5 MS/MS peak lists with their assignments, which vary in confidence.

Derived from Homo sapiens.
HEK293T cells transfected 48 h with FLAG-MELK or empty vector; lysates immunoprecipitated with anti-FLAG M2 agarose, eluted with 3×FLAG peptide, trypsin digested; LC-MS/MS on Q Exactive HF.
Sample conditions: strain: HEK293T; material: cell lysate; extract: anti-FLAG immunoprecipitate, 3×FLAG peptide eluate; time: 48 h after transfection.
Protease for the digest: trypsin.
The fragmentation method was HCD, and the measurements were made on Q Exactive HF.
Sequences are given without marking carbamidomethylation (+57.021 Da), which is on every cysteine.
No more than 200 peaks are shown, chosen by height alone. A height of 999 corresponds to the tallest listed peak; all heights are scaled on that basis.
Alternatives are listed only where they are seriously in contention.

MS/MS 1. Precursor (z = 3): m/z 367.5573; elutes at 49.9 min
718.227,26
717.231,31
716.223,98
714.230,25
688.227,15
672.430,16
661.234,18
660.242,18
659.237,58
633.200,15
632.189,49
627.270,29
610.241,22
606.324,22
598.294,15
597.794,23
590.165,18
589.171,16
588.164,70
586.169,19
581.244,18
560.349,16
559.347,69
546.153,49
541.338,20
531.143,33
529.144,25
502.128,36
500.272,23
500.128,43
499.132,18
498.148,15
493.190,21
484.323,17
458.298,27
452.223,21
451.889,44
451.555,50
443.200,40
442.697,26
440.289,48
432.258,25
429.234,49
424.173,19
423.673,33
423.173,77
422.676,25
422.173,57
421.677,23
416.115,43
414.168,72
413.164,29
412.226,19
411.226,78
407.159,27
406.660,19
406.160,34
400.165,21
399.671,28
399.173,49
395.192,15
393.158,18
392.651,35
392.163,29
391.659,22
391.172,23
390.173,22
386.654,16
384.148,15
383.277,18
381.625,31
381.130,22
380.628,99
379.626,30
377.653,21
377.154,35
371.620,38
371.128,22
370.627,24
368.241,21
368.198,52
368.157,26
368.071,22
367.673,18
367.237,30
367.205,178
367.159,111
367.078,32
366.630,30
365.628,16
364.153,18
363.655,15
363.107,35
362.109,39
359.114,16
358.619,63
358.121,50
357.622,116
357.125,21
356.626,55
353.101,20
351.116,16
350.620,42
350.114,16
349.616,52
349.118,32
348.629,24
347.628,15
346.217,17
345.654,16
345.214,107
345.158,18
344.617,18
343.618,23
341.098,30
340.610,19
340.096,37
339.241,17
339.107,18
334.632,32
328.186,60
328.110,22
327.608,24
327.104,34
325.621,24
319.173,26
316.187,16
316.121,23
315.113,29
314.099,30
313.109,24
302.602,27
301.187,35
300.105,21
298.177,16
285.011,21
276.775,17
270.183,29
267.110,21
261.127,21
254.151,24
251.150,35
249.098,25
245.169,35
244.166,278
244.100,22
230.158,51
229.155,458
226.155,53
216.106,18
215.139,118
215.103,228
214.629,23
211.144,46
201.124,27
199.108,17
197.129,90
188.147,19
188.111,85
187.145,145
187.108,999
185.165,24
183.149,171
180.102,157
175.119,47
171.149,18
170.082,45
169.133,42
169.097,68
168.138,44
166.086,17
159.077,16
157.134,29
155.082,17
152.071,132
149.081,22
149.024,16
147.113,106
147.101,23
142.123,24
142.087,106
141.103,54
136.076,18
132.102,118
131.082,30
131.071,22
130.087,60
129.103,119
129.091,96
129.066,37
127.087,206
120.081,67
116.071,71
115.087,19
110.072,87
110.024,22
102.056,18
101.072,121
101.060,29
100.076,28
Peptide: DVLTITLTPK, 0.99
Molecular formula: C50H89N11O16
Theoretical neutral mass: 1099.6489 Da
Explained intensity: 26%
Precursor neutral mass: 1099.650 Da
Fragment annotation: 129.103: y1-H2O, 130.087: y1-NH3, 147.113: y1, 187.108: a2, 188.111: a2 M+1, 215.103: b2, 216.106: b2 M+1, 226.155: y2-H2O, 244.166: y2, 245.169: y2 M+1, 298.177: internal-TIT-H2O, 316.187: internal-TIT, 328.186: b3, 345.214: y3, 346.217: y3 M+1, 411.226: b4-H2O, 412.226: b4-H2O M+1, 429.234: b4, 440.289: y4-H2O, 458.298: y4, 541.338: y5-H2O, 559.347: y5, 560.349: y5 M+1, 672.430: y6

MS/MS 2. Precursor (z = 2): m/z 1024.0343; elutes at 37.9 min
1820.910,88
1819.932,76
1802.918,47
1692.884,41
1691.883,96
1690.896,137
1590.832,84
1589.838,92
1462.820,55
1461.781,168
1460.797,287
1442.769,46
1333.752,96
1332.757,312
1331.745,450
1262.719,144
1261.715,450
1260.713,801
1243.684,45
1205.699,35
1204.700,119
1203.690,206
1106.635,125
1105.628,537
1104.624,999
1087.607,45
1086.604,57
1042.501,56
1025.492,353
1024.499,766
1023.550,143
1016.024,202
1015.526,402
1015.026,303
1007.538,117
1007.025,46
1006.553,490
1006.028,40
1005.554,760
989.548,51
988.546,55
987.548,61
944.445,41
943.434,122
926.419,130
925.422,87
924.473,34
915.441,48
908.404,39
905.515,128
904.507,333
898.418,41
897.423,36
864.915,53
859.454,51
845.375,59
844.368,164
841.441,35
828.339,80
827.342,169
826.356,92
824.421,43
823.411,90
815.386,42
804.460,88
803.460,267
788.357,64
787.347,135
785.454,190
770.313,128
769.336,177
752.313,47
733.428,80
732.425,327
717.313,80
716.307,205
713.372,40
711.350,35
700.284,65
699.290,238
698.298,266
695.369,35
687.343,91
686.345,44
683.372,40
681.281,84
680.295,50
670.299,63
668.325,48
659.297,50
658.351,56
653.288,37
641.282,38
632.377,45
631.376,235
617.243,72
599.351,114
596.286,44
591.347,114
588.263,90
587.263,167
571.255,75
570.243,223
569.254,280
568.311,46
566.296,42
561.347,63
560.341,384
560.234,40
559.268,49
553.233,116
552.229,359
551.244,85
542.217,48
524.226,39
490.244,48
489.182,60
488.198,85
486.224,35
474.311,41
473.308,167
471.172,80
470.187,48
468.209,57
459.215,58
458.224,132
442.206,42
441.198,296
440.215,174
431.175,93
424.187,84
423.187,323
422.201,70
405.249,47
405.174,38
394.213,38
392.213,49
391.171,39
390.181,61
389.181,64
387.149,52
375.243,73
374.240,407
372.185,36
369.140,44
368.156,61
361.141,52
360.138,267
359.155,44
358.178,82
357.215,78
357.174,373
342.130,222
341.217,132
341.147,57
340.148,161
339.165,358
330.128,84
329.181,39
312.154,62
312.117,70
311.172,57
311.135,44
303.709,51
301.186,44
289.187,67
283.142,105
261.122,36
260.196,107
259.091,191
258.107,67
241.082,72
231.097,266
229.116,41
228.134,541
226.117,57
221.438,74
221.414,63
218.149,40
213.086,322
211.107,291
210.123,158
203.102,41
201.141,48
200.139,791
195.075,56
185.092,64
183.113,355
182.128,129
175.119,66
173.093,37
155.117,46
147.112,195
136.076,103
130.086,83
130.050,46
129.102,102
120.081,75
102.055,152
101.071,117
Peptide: QVETEEAGVVTTATASVNLK, 0.99
Molecular formula: C86H147N23O34
Theoretical neutral mass: 2046.0481 Da
Explained intensity: 71%
Precursor neutral mass: 2046.054 Da
Fragment annotation: 101.071: a1, 102.055: imm. E, 129.102: y1-H2O, 130.086: y1-NH3, 147.112: y1, 173.093: internal-TA, 185.092: internal-TT-H2O, 200.139: a2, 201.141: a2 M+1, 203.102: internal-TT, 210.123: b2-H2O, 211.107: b2-NH3, 213.086: internal-ET-H2O, 228.134: b2, 229.116: internal-VE, 231.097: internal-ET, 241.082: internal-EE-H2O, 258.107: internal-EAG, 259.091: internal-EE, 260.196: y2, 312.117: internal-EEA-H2O, 329.181: a3, 330.128: internal-EEA, 339.165: b3-H2O, 340.148: b3-NH3, 342.130: internal-ETE-H2O, 357.174: b3, 357.215: y3-NH3, 358.178: b3 M+1, 360.138: internal-ETE, 361.141: internal-ETE M+1, 372.185: internal-ASVN, 374.240: y3, 375.243: y3 M+1, 387.149: internal-EEAG, 431.175: internal-TEEA, 440.215: b4-H2O, 441.198: b4-NH3, 458.224: b4, 473.308: y4, 474.311: y4 M+1, 489.182: internal-ETEE, 559.268: a5, 560.341: y5, 561.347: y5 M+1, 569.254: b5-H2O, 570.243: b5-NH3, 587.263: b5, 588.263: b5 M+1, 631.376: y6, 632.377: y6 M+1, 698.298: b6-H2O, 716.307: b6, 717.313: b6 M+1, 732.425: y7, 733.428: y7 M+1, 769.336: b7-H2O, 770.313: b7-NH3, 785.454: y8-H2O, 787.347: b7, 788.357: b7 M+1, 803.460: y8, 804.460: y8 M+1, 826.356: b8-H2O, 827.342: b8-NH3, 828.339: b8-NH3 M+1, 844.368: b8, 845.375: b8 M+1, 904.507: y9, 905.515: y9 M+1, 915.441: a9, 925.422: b9-H2O, 943.434: b9, 944.445: b9 M+1, 987.548: y10-H2O, 988.546: y10-H2O M+1, 989.548: y10-H2O M+2, 1005.554: y10, 1006.553: y10 M+1, 1015.026: parent-H2O++, 1015.526: parent-H2O++ M+1, 1016.024: parent-H2O++ M+2, 1042.501: b10, 1086.604: y11-H2O, 1087.607: y11-H2O M+1, 1104.624: y11, 1105.628: y11 M+1, 1106.635: y11 M+2, 1203.690: y12, 1204.700: y12 M+1, 1205.699: y12 M+2, 1243.684: y13-NH3, 1260.713: y13, 1261.715: y13 M+1, 1262.719: y13 M+2, 1331.745: y14, 1332.757: y14 M+1, 1333.752: y14 M+2, 1442.769: y15-H2O, 1460.797: y15, 1589.838: y16, 1590.832: y16 M+1, 1690.896: y17, 1819.932: y18

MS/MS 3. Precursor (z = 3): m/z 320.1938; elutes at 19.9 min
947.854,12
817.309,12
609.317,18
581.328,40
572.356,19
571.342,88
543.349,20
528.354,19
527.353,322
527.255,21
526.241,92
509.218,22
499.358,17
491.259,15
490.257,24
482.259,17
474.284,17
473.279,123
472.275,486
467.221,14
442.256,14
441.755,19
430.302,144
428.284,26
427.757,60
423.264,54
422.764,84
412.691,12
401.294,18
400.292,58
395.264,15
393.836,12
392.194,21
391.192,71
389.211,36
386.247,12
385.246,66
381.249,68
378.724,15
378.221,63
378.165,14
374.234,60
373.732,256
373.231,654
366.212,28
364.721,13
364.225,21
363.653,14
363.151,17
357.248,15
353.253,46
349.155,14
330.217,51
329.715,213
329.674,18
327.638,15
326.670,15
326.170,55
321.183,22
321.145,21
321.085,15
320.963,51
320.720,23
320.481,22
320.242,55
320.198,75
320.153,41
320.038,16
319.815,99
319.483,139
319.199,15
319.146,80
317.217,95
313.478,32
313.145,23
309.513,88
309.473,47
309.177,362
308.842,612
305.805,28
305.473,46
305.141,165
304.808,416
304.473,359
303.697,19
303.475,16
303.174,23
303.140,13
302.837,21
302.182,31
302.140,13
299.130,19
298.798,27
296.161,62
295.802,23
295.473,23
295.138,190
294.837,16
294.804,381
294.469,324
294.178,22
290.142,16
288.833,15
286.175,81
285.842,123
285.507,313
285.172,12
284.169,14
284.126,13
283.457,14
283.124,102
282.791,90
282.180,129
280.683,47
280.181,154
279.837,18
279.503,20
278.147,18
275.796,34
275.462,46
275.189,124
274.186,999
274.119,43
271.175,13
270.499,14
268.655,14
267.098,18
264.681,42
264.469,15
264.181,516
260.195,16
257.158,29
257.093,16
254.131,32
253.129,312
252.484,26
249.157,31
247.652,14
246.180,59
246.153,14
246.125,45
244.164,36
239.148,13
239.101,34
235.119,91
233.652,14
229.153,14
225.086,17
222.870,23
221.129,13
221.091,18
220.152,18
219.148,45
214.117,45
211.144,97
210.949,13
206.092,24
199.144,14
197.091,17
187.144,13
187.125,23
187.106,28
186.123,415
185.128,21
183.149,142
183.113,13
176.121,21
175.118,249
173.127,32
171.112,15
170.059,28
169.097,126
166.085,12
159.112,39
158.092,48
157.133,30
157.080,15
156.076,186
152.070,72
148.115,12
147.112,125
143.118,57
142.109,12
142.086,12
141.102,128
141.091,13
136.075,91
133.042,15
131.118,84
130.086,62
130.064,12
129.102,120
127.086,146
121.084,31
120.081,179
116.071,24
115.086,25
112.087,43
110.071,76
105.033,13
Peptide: KVQLVTDR, 0.70; alternatively none of these, 0.30
Precursor neutral mass: 957.560 Da
Fragment annotation: 112.087: imm. R-NH3, 158.092: y1-NH3, 175.118: y1, 176.121: y1 M+1, 211.144: b2-NH3, 290.142: y2, 302.182: y5++, 366.212: y6++, 391.192: y3, 392.194: y3 M+1, 490.257: y4, 491.259: y4 M+1

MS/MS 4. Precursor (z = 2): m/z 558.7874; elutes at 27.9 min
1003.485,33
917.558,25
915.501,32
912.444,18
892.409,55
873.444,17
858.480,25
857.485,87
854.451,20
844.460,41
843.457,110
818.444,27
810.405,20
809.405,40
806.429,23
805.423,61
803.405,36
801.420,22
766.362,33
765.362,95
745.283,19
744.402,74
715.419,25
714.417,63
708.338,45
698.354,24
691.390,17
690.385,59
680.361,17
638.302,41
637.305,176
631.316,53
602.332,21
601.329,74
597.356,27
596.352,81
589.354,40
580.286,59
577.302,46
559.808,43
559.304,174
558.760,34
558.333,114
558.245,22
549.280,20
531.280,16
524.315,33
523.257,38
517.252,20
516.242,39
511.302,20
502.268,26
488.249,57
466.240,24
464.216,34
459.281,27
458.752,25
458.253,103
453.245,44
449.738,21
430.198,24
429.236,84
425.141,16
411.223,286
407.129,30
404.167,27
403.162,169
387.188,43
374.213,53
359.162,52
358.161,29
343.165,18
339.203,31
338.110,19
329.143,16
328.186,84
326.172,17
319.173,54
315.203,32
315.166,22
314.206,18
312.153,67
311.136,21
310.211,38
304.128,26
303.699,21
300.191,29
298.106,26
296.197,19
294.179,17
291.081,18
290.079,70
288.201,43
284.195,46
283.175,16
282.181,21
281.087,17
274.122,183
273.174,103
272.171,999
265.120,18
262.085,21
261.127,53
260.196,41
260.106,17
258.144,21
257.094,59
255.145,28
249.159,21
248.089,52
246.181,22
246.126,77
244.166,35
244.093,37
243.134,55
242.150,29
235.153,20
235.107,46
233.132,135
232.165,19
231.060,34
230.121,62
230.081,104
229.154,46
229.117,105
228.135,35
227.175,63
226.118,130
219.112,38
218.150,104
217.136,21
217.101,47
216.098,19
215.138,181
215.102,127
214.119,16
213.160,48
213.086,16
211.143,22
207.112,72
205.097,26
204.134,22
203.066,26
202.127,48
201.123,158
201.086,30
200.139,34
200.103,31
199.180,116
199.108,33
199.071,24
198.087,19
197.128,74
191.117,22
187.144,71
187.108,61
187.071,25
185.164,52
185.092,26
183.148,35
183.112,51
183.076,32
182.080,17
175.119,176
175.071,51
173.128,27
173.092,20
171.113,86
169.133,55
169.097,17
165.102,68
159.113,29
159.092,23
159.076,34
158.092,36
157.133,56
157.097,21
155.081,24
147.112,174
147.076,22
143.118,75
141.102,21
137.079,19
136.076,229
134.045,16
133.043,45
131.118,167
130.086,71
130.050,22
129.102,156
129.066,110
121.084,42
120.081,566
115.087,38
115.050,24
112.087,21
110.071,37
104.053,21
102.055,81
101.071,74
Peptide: LCELLTDPR, 0.99
Molecular formula: C47H81N13O16S
Theoretical neutral mass: 1115.5645 Da
Explained intensity: 21%
Precursor neutral mass: 1115.560 Da
Fragment annotation: 102.055: imm. E, 112.087: imm. R-NH3, 133.043: imm. C(cam), 158.092: y1-NH3, 175.119: y1, 246.126: a2, 255.145: y2-NH3, 272.171: y2, 273.174: y2 M+1, 274.122: b2, 403.162: b3, 404.167: b3 M+1, 488.249: y4, 516.242: b4, 601.329: y5, 602.332: y5 M+1, 714.417: y6, 715.419: y6 M+1, 843.457: y7, 844.460: y7 M+1, 1003.485: y8

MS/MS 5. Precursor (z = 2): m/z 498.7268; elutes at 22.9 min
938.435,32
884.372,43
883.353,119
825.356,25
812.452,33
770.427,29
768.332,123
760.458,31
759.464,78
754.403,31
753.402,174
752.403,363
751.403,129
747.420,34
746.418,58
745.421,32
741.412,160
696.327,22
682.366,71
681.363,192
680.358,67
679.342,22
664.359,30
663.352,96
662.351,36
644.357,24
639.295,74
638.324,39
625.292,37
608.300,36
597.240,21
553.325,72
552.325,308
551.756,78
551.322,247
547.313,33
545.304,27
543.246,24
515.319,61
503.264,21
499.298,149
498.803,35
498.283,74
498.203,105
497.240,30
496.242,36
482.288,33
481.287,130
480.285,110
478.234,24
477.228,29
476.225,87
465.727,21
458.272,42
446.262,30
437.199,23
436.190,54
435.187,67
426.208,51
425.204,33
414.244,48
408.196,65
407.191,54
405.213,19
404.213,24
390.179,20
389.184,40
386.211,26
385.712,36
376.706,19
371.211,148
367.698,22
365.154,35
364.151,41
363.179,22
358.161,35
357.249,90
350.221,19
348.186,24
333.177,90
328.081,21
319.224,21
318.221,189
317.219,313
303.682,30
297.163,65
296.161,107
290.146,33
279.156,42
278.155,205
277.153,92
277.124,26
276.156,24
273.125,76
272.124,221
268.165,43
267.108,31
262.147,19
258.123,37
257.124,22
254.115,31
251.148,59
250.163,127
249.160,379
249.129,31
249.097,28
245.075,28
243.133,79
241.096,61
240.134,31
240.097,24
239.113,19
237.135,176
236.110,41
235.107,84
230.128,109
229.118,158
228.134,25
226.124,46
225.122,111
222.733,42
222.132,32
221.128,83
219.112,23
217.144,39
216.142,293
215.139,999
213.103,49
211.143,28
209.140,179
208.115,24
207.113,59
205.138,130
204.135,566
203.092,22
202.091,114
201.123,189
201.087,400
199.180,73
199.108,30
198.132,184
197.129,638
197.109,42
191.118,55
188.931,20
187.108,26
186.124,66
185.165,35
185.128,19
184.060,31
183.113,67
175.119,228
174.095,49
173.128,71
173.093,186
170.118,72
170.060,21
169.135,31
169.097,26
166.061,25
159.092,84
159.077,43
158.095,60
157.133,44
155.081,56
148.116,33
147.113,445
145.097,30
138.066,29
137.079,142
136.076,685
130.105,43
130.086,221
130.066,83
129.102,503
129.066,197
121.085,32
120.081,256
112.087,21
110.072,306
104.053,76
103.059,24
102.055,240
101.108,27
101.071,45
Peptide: LDEYWDR, 0.90
Molecular formula: C45H61N11O15
Theoretical neutral mass: 995.4349 Da
Explained intensity: 13%
Precursor neutral mass: 995.439 Da
Fragment annotation: 102.055: imm. E, 103.059: imm. E M+1, 112.087: imm. R-NH3, 136.076: imm. Y, 137.079: imm. Y M+1, 159.092: imm. W, 175.119: y1, 201.123: a2, 229.118: b2, 290.146: y2, 358.161: b3, 476.225: y3, 477.228: y3 M+1, 768.332: y5, 883.353: y6